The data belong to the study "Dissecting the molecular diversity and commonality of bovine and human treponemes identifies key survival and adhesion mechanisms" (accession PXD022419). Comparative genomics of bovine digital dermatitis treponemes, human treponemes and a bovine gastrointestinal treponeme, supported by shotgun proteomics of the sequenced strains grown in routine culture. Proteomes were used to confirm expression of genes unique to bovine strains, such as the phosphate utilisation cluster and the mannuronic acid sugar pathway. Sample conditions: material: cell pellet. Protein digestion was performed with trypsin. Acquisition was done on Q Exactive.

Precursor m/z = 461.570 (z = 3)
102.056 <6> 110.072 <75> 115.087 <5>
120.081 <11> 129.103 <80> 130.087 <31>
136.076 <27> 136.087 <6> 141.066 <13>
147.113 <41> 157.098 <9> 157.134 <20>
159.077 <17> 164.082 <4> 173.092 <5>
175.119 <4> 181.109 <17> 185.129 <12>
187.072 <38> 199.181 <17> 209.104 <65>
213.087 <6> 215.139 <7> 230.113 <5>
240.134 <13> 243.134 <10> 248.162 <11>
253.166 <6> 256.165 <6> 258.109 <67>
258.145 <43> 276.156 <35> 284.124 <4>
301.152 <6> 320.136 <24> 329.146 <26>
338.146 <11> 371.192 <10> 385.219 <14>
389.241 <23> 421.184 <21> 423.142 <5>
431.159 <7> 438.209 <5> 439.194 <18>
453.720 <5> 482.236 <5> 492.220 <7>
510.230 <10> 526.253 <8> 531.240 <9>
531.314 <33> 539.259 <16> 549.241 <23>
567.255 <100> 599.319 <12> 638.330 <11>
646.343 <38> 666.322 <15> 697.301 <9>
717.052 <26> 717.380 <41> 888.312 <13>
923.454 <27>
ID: HAETAGVADAALEK, probability 0.99
Calculated mass: 1381.6838 Da
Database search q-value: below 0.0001
Stretches of unproven order: H1-A2
Ion assignments: 102.06 [imm(E)]; 110.07 [imm(H)]; 129.10 [y1-H2O]; 130.09 [y1-NH3]; 147.11 [y1]; 157.10 [GV internal]; 157.13 [AL-CO internal]; 159.08 [AD-CO internal]; 173.09 [TA internal]; 181.11 [a2]; 185.13 [AL internal]; 187.07 [AD internal]; 209.10 [b2]; 215.14 [LE-CO internal]; 230.11 [TAG internal]; 243.13 [LE internal]; 256.17 [AAL internal]; 258.11 [ADA internal]; 258.15 [y2-H2O]; 276.16 [y2]; 320.14 [b3-H2O]; 329.15 [ADAA internal]; 338.15 [b3]; 371.19 [DAAL internal]; 389.24 [y3]; 421.18 [b4-H2O]; 439.19 [b4]; 482.24 [a5]; 492.22 [b5-H2O]; 510.23 [b5]; 531.31 [y5]; 539.26 [a6]; 549.24 [b6-H2O]; 567.26 [b6]; 638.33 [a7]; 646.34 [y6]; 666.32 [b7]; 717.38 [y7]